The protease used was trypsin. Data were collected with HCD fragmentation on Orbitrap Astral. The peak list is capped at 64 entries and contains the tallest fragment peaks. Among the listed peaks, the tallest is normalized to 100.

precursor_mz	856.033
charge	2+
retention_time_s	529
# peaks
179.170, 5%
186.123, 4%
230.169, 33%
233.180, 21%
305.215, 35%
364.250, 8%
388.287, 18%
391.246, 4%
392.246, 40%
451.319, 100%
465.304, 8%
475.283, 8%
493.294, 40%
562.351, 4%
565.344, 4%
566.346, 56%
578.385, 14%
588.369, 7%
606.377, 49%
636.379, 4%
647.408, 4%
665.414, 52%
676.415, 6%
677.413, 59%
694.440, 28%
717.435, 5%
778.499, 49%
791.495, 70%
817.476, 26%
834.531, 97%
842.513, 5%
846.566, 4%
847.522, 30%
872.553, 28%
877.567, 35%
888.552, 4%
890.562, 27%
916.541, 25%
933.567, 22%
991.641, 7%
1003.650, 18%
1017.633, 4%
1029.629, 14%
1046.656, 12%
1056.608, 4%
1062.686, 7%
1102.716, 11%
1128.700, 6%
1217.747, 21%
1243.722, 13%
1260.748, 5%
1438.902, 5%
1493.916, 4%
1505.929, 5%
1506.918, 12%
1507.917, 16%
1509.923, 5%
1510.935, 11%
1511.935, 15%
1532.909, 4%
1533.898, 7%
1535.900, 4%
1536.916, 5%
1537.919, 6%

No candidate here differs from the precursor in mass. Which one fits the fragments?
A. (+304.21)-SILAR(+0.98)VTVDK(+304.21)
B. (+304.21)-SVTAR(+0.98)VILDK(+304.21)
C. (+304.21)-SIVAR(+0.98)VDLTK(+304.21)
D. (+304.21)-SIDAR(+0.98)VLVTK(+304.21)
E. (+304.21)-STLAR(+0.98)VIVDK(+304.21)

Selected: E, (+304.21)-STLAR(+0.98)VIVDK(+304.21).

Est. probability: 0.90
Explained peaks: 305.215: intact tag, 364.250: a1, 392.246: b1, 451.319: y1, 475.283: b2-H2O, 493.294: b2, 566.346: y2, 578.385: a3, 588.369: b3-H2O, 606.377: b3, 647.408: y3-H2O, 665.414: y3, 677.413: b4, 778.499: y4, 817.476: b5-NH3, 847.522: parent-NH3(2+), 877.567: y5, 916.541: b6-NH3, 933.567: b6, 1017.633: y6-NH3, 1029.629: b7-NH3, 1046.656: b7, 1128.700: b8-NH3, 1243.722: b9-NH3, 1260.748: b9